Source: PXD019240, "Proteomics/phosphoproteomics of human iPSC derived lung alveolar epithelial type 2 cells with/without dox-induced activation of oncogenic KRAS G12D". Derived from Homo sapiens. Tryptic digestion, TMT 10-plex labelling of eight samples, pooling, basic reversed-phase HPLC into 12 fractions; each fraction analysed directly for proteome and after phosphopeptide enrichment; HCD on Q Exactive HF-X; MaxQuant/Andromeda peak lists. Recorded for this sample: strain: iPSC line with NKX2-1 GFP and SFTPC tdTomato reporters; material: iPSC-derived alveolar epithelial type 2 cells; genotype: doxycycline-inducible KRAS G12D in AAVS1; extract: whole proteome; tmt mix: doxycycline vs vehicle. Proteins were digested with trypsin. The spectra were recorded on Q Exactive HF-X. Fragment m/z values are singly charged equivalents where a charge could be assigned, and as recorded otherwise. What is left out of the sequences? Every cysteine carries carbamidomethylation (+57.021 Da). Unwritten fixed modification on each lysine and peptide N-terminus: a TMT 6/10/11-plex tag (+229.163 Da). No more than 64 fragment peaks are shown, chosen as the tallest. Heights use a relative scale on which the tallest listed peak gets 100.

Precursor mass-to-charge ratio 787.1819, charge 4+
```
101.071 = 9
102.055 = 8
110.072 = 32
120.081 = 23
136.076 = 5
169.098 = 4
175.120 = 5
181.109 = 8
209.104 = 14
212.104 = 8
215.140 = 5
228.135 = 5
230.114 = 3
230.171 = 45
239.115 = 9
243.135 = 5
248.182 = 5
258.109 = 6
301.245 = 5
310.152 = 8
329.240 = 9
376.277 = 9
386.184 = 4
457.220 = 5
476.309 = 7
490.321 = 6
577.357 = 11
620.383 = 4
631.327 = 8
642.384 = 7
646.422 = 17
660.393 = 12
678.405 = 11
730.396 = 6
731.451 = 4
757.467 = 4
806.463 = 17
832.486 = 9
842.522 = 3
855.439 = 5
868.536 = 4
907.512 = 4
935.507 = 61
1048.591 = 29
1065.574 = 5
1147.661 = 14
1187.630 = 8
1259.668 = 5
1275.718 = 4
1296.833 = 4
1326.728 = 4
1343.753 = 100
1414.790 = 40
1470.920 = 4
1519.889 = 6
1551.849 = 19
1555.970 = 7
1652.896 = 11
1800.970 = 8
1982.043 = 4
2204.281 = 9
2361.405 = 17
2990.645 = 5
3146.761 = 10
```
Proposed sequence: VFTTQELVQAFTHAPATLEADRGGK
Confidence: 99%
Lower-ranked matches: none close
Mods: only the fixed ones
Chemical formula: C135[13C]8H227N35[15N]2O42
Monoisotopic mass: 3144.6973 Da
Precursor error: +0.4 ppm
Explained intensity: 80%
Bond coverage: 17 of 24
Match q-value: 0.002
Source protein: Activator of 90 kDa heat shock protein ATPase homolog 1 (AHSA1, O95433)
Neutral mass: 3144.698 Da
Peak annotations: y1 +K at 376.277; y3 +GG at 490.321; y4 +R at 646.422; y6 +AD at 832.486; y11 at 1343.753; y12 +A at 1414.790; y13 +H at 1551.849; y14 +T at 1652.896; b1 +V at 329.240; b2 +F at 476.309; b3 +T at 577.357; b4 +T at 678.405; b5 +Q at 806.463; b6 +E at 935.507; b7 +L at 1048.591; b8 +V at 1147.661; b9 +Q at 1275.718; y11-NH3 at 1326.728; y17-NH3 at 1982.043; b4-H2O at 660.393; a1 at 301.245; a6 at 907.512; internal-AP at 169.098; internal-HA-CO at 181.109; internal-HA at 209.104; internal-TQ-H2O at 212.104; internal-TL at 215.140; internal-VQ at 228.135; internal-TQ at 230.114; internal-TH at 239.115; internal-EL at 243.135; internal-QE at 258.109; internal-THA at 310.152; internal-FTH at 386.184; internal-AFTH at 457.220; imm(Q) at 101.071; imm(E) at 102.055; imm(H) at 110.072; imm(F) at 120.081; tag ion at 230.171